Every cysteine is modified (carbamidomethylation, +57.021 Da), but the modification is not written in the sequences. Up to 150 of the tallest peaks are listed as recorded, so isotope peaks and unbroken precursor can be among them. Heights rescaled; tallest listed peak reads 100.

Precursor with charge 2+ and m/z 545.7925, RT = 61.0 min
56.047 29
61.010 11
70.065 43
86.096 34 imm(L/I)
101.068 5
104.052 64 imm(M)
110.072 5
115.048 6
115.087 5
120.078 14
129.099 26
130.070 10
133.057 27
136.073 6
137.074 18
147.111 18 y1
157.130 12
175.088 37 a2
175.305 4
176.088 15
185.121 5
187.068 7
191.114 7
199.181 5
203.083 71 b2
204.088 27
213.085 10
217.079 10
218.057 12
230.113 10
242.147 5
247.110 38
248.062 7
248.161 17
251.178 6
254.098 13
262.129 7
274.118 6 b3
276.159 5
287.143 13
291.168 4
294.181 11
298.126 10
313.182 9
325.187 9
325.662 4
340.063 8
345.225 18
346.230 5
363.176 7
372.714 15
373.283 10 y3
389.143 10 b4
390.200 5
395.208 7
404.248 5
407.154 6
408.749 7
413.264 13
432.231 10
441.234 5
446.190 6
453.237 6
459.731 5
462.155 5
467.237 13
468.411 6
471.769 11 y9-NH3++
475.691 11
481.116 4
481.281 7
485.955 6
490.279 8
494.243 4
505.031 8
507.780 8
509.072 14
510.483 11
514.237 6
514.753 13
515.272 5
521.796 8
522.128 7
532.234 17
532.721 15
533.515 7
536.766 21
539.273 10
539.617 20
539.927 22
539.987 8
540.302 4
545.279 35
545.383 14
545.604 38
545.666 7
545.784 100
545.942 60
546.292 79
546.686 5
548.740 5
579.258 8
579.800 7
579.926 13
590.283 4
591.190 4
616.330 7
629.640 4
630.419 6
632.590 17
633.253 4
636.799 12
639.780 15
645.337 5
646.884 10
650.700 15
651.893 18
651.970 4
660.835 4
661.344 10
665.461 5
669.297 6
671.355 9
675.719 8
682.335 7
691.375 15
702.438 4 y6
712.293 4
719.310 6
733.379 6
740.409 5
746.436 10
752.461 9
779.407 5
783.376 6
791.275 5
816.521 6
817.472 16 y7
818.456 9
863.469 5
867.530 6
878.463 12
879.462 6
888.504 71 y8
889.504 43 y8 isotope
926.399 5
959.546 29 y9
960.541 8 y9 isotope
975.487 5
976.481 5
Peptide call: MAADTLDLLK (near certain, 98%)
Formula: C47H83N11O16S
Mass error: -3.3 ppm
Share of listed intensity explained: 22%
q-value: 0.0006
Source protein: ATP phosphoribosyltransferase (L484_018444, W9QK95)
Neutral mass: 1089.570 Da

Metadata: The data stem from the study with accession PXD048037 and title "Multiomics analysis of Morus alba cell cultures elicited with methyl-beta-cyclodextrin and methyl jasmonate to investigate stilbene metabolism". In terms of species, the sample is from Morus alba. Proteins were cut into peptides with trypsin. The measurements used 6550 iFunnel Q-TOF LC/MS as the mass spectrometer and CID for fragmentation.